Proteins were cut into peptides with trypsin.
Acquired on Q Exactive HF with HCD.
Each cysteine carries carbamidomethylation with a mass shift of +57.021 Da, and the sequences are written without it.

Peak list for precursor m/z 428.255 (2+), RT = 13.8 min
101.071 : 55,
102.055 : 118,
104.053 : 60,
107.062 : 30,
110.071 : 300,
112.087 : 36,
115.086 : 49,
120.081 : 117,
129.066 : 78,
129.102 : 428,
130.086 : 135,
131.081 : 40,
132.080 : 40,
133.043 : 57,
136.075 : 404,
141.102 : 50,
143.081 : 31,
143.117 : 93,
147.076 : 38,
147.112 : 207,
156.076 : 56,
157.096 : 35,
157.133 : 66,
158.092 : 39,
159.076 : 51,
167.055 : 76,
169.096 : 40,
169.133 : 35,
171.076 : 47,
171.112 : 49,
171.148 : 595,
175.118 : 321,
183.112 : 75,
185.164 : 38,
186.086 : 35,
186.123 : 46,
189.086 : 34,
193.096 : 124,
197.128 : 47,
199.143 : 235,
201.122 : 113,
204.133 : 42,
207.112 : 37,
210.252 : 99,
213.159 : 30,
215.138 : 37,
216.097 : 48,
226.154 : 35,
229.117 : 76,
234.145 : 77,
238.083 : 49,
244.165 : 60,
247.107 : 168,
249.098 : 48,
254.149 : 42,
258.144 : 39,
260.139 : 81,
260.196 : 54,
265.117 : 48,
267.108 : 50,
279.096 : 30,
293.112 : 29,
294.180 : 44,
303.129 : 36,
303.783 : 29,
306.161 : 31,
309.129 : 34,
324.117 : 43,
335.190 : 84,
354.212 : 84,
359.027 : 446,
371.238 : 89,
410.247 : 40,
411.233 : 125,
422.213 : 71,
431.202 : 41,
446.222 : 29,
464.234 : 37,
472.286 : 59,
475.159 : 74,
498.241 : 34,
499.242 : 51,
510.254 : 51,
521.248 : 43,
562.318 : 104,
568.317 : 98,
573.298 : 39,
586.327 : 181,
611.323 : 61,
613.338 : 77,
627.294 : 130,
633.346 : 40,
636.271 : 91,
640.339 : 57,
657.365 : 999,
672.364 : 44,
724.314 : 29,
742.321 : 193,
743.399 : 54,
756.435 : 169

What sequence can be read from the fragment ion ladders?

The neutral mass calculated from the precursor m/z 428.255 and charge 2+ is 854.495 Da.

With water plus a proton (19.018) as the starting point, the y ladder from the C-terminus reads:
y1 175.118: +156.100 = R
y3 371.238: +196.120 = maybe P + V; order not shown
y4 472.286: +101.048 = T
y5 586.327: +114.041 = N
y6 657.365: +71.038 = A
y7 756.435: +99.070 = V
MH+ minus the last y ion: 99.07 = V

These steps get as far as VVANT<196.120>R, leaving the gaps open.

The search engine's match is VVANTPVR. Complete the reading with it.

The gap of 196.120 is PV, calculated 196.121.
The whole peptide comes to 854.497 Da, against 854.495 measured.

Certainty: confident, 99%
Marked peaks: 175.118 y1 | 371.238 y3 | 472.286 y4 | 586.327 y5 | 657.365 y6 | 756.435 y7 | 199.143 b2 | 158.092 y1-NH3 | 354.212 y3-NH3 | 568.317 y5-H2O | 640.339 y6-NH3 | 171.148 a2 | 112.087 imm(R-NH3)